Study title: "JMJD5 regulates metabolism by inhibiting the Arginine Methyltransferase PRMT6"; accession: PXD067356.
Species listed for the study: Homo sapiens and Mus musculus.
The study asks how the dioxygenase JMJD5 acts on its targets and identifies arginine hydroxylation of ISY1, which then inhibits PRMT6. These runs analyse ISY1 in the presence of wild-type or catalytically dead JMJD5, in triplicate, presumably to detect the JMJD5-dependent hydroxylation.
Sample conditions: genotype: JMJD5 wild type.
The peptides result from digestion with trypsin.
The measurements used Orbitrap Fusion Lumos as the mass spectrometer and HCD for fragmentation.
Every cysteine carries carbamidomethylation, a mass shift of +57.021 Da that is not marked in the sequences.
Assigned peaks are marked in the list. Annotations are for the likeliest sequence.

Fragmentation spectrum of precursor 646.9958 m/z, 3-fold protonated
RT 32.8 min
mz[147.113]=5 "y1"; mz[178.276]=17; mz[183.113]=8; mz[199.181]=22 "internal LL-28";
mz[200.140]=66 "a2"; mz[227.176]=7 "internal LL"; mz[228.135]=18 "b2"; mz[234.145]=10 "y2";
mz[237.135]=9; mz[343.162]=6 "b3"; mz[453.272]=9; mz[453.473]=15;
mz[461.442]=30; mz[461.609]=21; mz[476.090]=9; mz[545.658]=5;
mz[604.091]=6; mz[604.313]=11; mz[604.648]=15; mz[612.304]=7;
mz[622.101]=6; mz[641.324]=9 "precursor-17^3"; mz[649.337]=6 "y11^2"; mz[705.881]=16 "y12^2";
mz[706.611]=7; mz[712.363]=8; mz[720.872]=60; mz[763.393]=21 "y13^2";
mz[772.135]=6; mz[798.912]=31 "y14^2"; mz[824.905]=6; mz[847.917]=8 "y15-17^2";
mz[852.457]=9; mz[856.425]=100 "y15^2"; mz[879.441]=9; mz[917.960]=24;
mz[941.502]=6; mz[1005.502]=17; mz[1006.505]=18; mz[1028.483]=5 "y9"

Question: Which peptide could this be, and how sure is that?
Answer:
1) NLDADLLRPHASECISK | 99%

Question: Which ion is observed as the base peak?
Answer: m/z 856.425 is labelled y15^2, which refers to the last 15 residues (DADLLRPHASECISK), charge 2+.

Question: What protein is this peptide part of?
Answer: Isoform 2 of HBS1-like protein (HBS1L, Q9Y450-2, Homo sapiens), residues 257 to 273.

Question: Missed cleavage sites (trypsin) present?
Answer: No site was missed.

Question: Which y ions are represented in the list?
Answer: y1, y2, y9, y11, y12, y13, y14 and y15.